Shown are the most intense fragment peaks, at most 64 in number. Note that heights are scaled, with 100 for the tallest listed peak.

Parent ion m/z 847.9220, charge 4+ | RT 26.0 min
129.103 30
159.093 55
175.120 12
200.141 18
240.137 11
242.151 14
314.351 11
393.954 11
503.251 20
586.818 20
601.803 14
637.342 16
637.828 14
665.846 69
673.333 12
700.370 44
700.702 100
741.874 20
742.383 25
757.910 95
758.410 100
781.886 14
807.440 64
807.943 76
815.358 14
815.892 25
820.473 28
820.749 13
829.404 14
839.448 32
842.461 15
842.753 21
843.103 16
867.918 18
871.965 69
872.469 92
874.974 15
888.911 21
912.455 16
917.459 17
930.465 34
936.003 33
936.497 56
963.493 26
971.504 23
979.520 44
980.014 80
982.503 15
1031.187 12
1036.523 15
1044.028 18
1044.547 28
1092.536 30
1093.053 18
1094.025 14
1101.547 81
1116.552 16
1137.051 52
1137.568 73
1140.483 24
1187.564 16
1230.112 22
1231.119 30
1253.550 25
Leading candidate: AKESSPAASTWADESQEVLAGTGERELGGNGRK (confidence 99%)
Chemical formula: C140H226N44O54
Theoretical neutral mass: 3387.6291 Da
Precursor error: +8.8 ppm
Intensity explained: 63%
From protein: Uncharacterized protein (DEACI_1926, A0A8S0WFQ9)
Organism: Acididesulfobacillus acetoxydans
Order not shown by the fragments: A1-K2, E3-S5, P6-A8, L19-A20, G23-K33
Labelled peaks: 129.103 y1-H2O, 159.093 Imm-W, 200.141 b2, 240.137 internal PAA, 242.151 internal LAG, 503.251 b5, 586.818 y11++, 637.342 y12++, 665.846 y13++, 742.383 b8, 757.910 y15++, 758.410 y15++ 13C, 807.440 y16++, 807.943 y16++ 13C, 815.358 b16-NH3++, 829.404 b9, 871.965 y17++, 872.469 y17++ 13C, 912.455 b10-H2O, 930.465 b10, 936.003 y18++, 936.497 y18++ 13C, 979.520 y19++, 980.014 y19++ 13C, 1044.028 y20++, 1092.536 y21-H2O++, 1093.053 y21-NH3++, 1101.547 y21++, 1116.552 b11, 1137.051 y22++, 1187.564 b12, 1230.112 y23++

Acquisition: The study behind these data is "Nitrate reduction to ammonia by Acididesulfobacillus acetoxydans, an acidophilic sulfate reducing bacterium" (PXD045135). The material is from Acididesulfobacillus acetoxydans. Sample conditions: strain: DSM 29876; material: cells; medium: anoxic basal medium with glycerol and yeast extract; time: mid-exponential phase; treatment: sulfate as electron acceptor (20 mM sulfate). For digestion, trypsin was used. Precursors were fragmented using HCD; instrument: Orbitrap Exploris 480.